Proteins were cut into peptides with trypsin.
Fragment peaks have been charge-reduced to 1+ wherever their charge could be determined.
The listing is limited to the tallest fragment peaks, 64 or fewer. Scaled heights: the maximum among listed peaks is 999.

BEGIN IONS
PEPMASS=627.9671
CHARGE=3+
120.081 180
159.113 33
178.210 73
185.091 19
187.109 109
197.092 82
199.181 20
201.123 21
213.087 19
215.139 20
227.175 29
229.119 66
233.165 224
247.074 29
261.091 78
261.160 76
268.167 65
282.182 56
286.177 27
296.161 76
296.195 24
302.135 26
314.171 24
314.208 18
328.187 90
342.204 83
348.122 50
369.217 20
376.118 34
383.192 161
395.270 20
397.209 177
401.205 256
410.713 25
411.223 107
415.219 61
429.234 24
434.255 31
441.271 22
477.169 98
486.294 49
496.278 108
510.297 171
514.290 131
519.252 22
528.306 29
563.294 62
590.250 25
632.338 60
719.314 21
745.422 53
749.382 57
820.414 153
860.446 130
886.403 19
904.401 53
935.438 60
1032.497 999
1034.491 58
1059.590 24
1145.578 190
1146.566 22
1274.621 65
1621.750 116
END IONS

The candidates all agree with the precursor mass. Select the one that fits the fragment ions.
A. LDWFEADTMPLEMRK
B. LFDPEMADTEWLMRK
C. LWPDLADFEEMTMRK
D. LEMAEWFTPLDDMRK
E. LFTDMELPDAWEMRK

E
Matches among the b and y ions: 3 for A, 3 for B, 1 for C, 1 for D and 11 for E.

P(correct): 99%
Ion assignments: y3 = 434.255, y4 = 563.294, y5 = 749.382, y6 = 820.414, y6(2+) = 410.713, y7 = 935.438, y8 = 1032.497, y9 = 1145.578, y10 = 1274.621, y13 = 1621.750, b2 = 261.160, b6-18 = 719.314, a2 = 233.165, int(PD-28) = 185.091, int(PD) = 213.087, int(DM) = 247.074, int(ME) = 261.091, int(TDM) = 348.122, int(DME) = 376.118, int(LPDA) = 397.209, int(TDME) = 477.169, imm F = 120.081